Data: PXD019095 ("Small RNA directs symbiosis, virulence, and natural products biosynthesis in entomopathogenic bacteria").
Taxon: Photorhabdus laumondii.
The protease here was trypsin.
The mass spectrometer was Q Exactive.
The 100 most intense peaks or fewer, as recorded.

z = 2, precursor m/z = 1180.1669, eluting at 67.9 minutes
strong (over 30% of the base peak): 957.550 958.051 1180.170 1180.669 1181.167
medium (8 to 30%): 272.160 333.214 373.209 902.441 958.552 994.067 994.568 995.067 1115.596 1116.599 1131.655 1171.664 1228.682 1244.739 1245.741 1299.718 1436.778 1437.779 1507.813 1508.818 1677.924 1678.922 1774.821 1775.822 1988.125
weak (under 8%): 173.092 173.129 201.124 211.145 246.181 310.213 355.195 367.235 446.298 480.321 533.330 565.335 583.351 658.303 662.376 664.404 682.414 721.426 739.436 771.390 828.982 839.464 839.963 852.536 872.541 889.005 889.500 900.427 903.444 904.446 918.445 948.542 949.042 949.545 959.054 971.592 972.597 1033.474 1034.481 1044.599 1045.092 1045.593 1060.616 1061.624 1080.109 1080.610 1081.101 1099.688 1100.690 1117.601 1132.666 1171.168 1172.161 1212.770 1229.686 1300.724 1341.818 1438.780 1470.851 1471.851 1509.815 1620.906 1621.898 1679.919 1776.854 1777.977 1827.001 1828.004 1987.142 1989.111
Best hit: SIATPLVGIAHALPEQVESLSVK (99%)
Mods: none
Formula: C106H179N27O33
Explained intensity: 73%
Bond coverage: 17 of 22
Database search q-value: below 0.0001
Protein match: Regulatory protein RecX (GPY51_20635, A0A6L9JU29)
Protein positions: 82-104
Organism: Photorhabdus laumondii
Observed mass: 2358.319 Da
Order taken from the database: S1-I2, P5-L6, P14-E15, Q16-V17, V22-K23
Fragment assignments: int AT at 173.092, a2 at 173.129, b2 at 201.124, int PL at 211.145, y2 at 246.181, b3 at 272.160, int PLV at 310.213, y3 at 333.214, b4-H2O at 355.195, int PLVG at 367.235, b4 at 373.209, y4 at 446.298, int PLVGI at 480.321, y5 at 533.330, b6-H2O at 565.335, b6 at 583.351, y6 at 662.376, b7-H2O at 664.404, b7 at 682.414, b8-H2O at 721.426, b8 at 739.436, y16^2+ at 839.464, y16^2+ isotope at 839.963, y17^2+ at 889.005, y8 at 889.500, y19^2+ at 994.067, y19^2+ isotope at 994.568, y19^2+ 2nd isotope at 995.067, y20^2+ at 1044.599, y20^2+ isotope at 1045.092, y20^2+ 2nd isotope at 1045.593, b11 at 1060.616, b11 isotope at 1061.624, y21^2+ at 1080.109, y21^2+ isotope at 1080.610, y21^2+ 2nd isotope at 1081.101, y10 at 1115.596, y10 isotope at 1116.599, y10 2nd isotope at 1117.601, b12 at 1131.655, b12 isotope at 1132.666, parent-H2O^2+ at 1171.168, parent-H2O^2+ isotope at 1171.664, parent-H2O^2+ 2nd isotope at 1172.161, parent^2+ at 1180.170, parent^2+ isotope at 1180.669, parent^2+ 2nd isotope at 1181.167, y11 at 1228.682, y11 isotope at 1229.686, b13 at 1244.739, b13 isotope at 1245.741, y12 at 1299.718, y12 isotope at 1300.724, y13 at 1436.778, y13 isotope at 1437.779, y13 2nd isotope at 1438.780, y14 at 1507.813, y14 isotope at 1508.818, y14 2nd isotope at 1509.815, y15 at 1620.906, y15 isotope at 1621.898, y16 at 1677.924, y16 isotope at 1678.922, y16 2nd isotope at 1679.919, b18 at 1827.001, b18 isotope at 1828.004, y19 at 1987.142, y19 isotope at 1988.125, y19 2nd isotope at 1989.111